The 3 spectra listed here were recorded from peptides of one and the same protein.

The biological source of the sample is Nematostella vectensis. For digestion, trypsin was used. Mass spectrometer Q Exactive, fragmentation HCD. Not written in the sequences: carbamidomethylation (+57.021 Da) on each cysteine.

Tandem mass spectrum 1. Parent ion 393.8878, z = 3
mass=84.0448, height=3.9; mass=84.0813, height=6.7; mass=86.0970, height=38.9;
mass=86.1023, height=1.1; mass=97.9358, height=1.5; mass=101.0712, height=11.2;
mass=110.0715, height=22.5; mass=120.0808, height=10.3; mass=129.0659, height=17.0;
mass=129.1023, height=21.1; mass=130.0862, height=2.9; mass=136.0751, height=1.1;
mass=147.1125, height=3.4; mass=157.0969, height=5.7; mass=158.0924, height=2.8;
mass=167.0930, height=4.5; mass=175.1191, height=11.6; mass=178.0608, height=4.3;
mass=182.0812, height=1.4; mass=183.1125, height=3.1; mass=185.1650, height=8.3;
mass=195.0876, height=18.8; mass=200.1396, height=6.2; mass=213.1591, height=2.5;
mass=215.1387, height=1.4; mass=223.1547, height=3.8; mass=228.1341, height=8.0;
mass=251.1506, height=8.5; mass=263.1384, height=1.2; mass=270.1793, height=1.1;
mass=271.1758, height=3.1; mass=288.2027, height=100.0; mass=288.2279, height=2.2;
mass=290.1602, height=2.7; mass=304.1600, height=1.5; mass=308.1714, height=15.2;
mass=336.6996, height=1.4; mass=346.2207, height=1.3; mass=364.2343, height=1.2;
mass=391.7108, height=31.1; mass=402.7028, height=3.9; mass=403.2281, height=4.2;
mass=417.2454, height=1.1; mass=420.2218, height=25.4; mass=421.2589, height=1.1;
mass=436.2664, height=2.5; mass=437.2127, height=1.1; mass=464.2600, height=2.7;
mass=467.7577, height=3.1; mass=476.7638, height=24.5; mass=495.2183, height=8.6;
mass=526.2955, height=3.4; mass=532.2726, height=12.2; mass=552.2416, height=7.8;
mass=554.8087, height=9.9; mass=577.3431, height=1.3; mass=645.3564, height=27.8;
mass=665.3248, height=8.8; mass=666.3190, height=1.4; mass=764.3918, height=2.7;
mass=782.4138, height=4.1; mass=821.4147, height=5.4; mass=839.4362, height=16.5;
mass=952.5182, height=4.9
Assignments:
- y1, 175.1191
- y2, 288.2027
- y3, 403.2281
- y4, 532.2726
- y5, 645.3564
- y6, 782.4138
- y6(2+), 391.7108
- y7, 839.4362
- y7(2+), 420.2218
- y8, 952.5182
- y8(2+), 476.7638
- y9(2+), 526.2955
- y10(2+), 554.8087
- b2, 129.0659
- b3, 228.1341
- y1-17, 158.0924
- y2-17, 271.1758
- y8-18(2+), 467.7577
- a2, 101.0712
- a3, 200.1396
- internal GV-28, 129.1023
- internal GV, 157.0969
- internal GH-28, 167.0930
- internal VL-28, 185.1650
- internal GH, 195.0876
- internal VL, 213.1591
- internal HL-28, 223.1547
- internal HL, 251.1506
- internal GVL, 270.1793
- internal LGH, 308.1714
- internal LGHL, 421.2589
- internal GHLE, 437.2127
- internal HLED, 495.2183
- Imm-E-18, 84.0448
- Imm-L/I, 86.0970
- Imm-H, 110.0715
Interpretation: AGVLGHLEDLR [high, 99%]

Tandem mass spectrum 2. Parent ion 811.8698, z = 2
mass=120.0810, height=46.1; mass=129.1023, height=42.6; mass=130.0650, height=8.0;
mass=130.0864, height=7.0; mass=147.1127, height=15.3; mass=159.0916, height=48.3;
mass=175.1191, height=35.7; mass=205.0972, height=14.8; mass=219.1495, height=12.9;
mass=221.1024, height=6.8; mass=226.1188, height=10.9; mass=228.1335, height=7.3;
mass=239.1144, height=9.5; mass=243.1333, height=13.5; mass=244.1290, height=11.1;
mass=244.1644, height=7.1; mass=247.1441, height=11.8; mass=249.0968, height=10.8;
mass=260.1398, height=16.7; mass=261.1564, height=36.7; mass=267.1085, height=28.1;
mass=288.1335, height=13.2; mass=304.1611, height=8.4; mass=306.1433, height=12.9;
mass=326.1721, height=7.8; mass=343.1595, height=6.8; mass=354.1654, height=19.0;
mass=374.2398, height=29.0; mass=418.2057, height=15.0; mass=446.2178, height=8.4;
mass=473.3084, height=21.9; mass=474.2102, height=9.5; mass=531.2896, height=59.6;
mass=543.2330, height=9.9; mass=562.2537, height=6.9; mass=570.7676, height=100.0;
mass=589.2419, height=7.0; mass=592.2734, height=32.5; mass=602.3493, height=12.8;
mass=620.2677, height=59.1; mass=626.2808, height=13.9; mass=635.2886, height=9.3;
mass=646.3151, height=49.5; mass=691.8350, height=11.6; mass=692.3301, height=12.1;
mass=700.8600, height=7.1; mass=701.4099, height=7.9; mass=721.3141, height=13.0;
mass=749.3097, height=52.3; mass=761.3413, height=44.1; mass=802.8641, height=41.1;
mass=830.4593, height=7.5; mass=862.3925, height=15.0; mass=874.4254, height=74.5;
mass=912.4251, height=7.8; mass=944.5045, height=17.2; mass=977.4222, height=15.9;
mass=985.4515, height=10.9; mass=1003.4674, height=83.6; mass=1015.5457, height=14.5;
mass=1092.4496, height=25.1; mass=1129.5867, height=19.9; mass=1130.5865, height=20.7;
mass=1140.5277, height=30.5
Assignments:
- y1, 175.1191
- y2, 304.1611
- y3, 418.2057
- y4, 531.2896
- y5, 646.3151
- y6, 761.3413
- y7, 874.4254
- y8, 1003.4674
- y9, 1140.5277
- y9(2+), 570.7676
- y10(2+), 635.2886
- y11(2+), 691.8350
- b3, 354.1654
- b5, 620.2677
- b6, 749.3097
- b7, 862.3925
- b8, 977.4222
- b9, 1092.4496
- y8-18, 985.4515
- y9-17(2+), 562.2537
- y10-18(2+), 626.2808
- a3, 326.1721
- a5, 592.2734
- a6, 721.3141
- precursor-18(2+), 802.8641
- internal LN, 228.1335
- internal EH-28, 239.1144
- internal EL, 243.1333
- internal EH-18, 249.0968
- internal EH, 267.1085
- internal DLN, 343.1595
- y11(2+) iso1, 692.3301
Interpretation: [-17.0265]-QELEHELDDLNER [high, 99%]
Probably mixed in: FGTWNANEVEVLNK (2+, m/z 810.91): y1 147.1127, b2 205.0972, y2 261.1564, b3 306.1433, y3 374.2398, y4 473.3084, y5 602.3493, y7 830.4593, y8 944.5045, y9 1015.5457, y10 1129.5867

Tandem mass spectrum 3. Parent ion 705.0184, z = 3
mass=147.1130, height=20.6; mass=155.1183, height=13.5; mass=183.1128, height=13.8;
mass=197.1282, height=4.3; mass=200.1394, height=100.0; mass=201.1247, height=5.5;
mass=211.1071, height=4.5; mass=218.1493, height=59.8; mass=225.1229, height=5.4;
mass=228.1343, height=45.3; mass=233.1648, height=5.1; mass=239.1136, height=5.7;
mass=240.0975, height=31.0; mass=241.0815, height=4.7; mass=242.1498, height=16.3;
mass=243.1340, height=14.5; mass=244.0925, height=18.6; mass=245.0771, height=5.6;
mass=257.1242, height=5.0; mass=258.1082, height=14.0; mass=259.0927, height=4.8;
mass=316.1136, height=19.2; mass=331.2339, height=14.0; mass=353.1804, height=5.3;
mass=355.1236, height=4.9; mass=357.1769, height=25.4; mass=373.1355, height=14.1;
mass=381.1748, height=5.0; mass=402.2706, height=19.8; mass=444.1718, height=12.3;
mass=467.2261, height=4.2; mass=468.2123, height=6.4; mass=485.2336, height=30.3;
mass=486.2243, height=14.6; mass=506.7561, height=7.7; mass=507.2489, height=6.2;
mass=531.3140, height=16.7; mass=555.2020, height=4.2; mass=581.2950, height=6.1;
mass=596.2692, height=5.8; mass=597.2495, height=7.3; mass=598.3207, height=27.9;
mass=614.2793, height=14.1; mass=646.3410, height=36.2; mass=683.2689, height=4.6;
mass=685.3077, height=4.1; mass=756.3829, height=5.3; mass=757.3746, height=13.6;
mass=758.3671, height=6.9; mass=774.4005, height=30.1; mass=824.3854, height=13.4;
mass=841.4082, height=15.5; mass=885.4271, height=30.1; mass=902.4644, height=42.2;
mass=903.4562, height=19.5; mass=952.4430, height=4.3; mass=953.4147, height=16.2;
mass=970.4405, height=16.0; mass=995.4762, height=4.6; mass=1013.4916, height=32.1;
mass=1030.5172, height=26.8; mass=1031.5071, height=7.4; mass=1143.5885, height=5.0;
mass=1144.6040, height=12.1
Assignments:
- y1, 147.1130
- y2, 218.1493
- y3, 331.2339
- y4, 402.2706
- y5, 531.3140
- y6, 646.3410
- y7, 774.4005
- y8, 902.4644
- y9, 1030.5172
- y13(2+), 758.3671
- b2, 228.1343
- b3, 357.1769
- b4, 485.2336
- b5, 598.3207
- b7, 841.4082
- b8, 970.4405
- y2-17, 201.1247
- y7-18, 756.3829
- y7-17, 757.3746
- y8-17, 885.4271
- y9-17, 1013.4916
- y9-18(2+), 506.7561
- y9-17(2+), 507.2489
- b2-17, 211.1071
- b4-18, 467.2261
- b4-17, 468.2123
- b5-17, 581.2950
- b7-17, 824.3854
- b8-18, 952.4430
- b8-17, 953.4147
- a2, 200.1394
- internal IE-18, 225.1229
- internal EQ-18, 240.0975
- internal EE-18, 241.0815
- internal QL, 242.1498
- internal IE, 243.1340
- internal NE, 244.0925
- internal DE, 245.0771
- internal QQ, 257.1242
- internal EQ, 258.1082
- internal EE, 259.0927
- internal DEA, 316.1136
- internal NEE-18, 355.1236
- internal NEE, 373.1355
- internal QDEA, 444.1718
Interpretation: NIEQLNEELQQQDEAIAK [high, 99%]

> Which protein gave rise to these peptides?
Myosin motor domain-containing protein (NEMVEDRAFT_v1g60683, A7RUF8).

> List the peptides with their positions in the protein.
AGVLGHLEDLR (49-59), NIEQLNEELQQQDEAIAK (256-273), QELEHELDDLNER (419-431).

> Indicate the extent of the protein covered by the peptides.
Sequence coverage is 8% (42 of 513 residues).